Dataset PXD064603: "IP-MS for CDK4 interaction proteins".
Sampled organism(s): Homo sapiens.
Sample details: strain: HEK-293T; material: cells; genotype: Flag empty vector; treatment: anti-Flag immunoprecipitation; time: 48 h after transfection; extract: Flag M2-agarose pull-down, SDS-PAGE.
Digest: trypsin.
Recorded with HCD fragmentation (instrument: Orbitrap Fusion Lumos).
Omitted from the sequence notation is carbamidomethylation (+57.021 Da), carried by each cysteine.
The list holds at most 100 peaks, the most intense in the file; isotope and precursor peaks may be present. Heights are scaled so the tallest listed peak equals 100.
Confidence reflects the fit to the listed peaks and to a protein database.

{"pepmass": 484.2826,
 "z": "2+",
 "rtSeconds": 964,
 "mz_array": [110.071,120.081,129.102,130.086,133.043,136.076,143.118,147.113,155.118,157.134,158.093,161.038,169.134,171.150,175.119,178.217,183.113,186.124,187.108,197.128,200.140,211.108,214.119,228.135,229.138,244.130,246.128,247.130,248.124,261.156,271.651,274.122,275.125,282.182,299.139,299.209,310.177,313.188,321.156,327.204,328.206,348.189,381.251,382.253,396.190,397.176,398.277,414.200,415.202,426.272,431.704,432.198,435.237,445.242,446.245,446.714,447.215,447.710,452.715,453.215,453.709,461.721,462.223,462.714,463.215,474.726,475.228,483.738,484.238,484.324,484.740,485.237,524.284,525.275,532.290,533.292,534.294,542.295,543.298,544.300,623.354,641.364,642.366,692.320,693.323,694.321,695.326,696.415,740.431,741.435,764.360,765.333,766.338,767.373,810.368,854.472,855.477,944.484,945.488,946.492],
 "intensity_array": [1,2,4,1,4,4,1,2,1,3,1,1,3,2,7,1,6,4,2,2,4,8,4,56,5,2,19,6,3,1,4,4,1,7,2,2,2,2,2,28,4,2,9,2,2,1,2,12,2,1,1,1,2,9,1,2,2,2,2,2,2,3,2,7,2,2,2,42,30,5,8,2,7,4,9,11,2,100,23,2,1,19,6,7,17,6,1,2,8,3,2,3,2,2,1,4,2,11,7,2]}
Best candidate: LNVVPPSNK (very high, 99%)
Molecular formula: C43H74N12O13 | Monoisotopic mass: 966.5498 Da | Intensity explained: 50% | Bond coverage: 8 of 8 | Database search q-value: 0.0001 | Protein match: Coxsackievirus and adenovirus receptor (CXADR, P78310) | Protein positions: 227-235 | Organism: Homo sapiens
What each peak is: 147.113 is y1 | 261.156 is y2 | 348.189 is y3 | 445.242 is y4 | 542.295 is y5 | 271.651 is y5²⁺ | 641.364 is y6 | 740.431 is y7 | 854.472 is y8 | 228.135 is b2 | 327.204 is b3 | 426.272 is b4 | 129.102 is y1-H2O | 130.086 is y1-NH3 | 244.130 is y2-NH3 | 214.119 is y4-H2O²⁺ | 524.284 is y5-H2O | 623.354 is y6-H2O | 211.108 is b2-NH3 | 310.177 is b3-NH3 | 200.140 is a2 | 299.209 is a3 | 398.277 is a4 | 169.134 is VP-CO internal | 197.128 is VP internal | 313.188 is NVV internal | 396.190 is PPSN internal | 229.138 is b2+i | 328.206 is b3+i | 446.245 is y4+i | 543.298 is y5+i | 544.300 is y5+2i | 642.366 is y6+i | 741.435 is y7+i | 855.477 is y8+i